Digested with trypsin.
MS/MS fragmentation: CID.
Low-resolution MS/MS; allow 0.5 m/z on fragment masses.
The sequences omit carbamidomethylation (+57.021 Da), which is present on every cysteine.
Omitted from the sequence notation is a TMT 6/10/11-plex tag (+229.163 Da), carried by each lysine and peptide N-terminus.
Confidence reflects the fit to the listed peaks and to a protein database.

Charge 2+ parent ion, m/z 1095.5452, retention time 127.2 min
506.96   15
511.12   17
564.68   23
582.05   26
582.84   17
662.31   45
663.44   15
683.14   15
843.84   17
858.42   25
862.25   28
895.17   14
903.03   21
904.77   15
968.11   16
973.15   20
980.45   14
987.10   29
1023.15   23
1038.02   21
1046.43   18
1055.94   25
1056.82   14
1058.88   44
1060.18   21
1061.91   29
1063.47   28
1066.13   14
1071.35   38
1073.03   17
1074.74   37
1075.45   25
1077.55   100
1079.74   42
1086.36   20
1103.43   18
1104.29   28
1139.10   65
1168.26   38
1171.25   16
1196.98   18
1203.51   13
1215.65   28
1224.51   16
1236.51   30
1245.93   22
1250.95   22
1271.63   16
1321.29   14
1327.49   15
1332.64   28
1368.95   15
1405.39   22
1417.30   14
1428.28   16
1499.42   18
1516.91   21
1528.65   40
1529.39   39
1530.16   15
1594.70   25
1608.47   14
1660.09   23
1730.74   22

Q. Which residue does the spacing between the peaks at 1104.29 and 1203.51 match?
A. Observed 99.22, residue mass 99.07, matched to valine (V).

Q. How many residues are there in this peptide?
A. It contains 16 residues.

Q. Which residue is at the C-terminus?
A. Arginine, R.

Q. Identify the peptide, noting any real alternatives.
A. TESDLSIEVEFEYPFR
Match confidence: very strong, 99%

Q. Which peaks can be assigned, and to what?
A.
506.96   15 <unassigned>
511.12   17 <unassigned>
564.68   23 <unassigned>
582.05   26 <y4>
582.84   17 <unassigned>
662.31   45 <b4>
663.44   15 <b4 isotope>
683.14   15 <unassigned>
843.84   17 <unassigned>
858.42   25 <y6>
862.25   28 <b6>
895.17   14 <unassigned>
903.03   21 <unassigned>
904.77   15 <unassigned>
968.11   16 <unassigned>
973.15   20 <unassigned>
980.45   14 <unassigned>
987.10   29 <unassigned>
1023.15   23 <unassigned>
1038.02   21 <unassigned>
1046.43   18 <unassigned>
1055.94   25 <unassigned>
1056.82   14 <unassigned>
1058.88   44 <unassigned>
1060.18   21 <unassigned>
1061.91   29 <unassigned>
1063.47   28 <unassigned>
1066.13   14 <unassigned>
1071.35   38 <unassigned>
1073.03   17 <unassigned>
1074.74   37 <unassigned>
1075.45   25 <unassigned>
1077.55   100 <unassigned>
1079.74   42 <unassigned>
1086.36   20 <unassigned>
1103.43   18 <unassigned>
1104.29   28 <b8>
1139.10   65 <unassigned>
1168.26   38 <unassigned>
1171.25   16 <unassigned>
1196.98   18 <unassigned>
1203.51   13 <b9>
1215.65   28 <y9>
1224.51   16 <unassigned>
1236.51   30 <unassigned>
1245.93   22 <unassigned>
1250.95   22 <unassigned>
1271.63   16 <unassigned>
1321.29   14 <unassigned>
1327.49   15 <unassigned>
1332.64   28 <b10>
1368.95   15 <unassigned>
1405.39   22 <unassigned>
1417.30   14 <unassigned>
1428.28   16 <unassigned>
1499.42   18 <unassigned>
1516.91   21 <unassigned>
1528.65   40 <y12>
1529.39   39 <unassigned>
1530.16   15 <unassigned>
1594.70   25 <unassigned>
1608.47   14 <unassigned>
1660.09   23 <unassigned>
1730.74   22 <y14>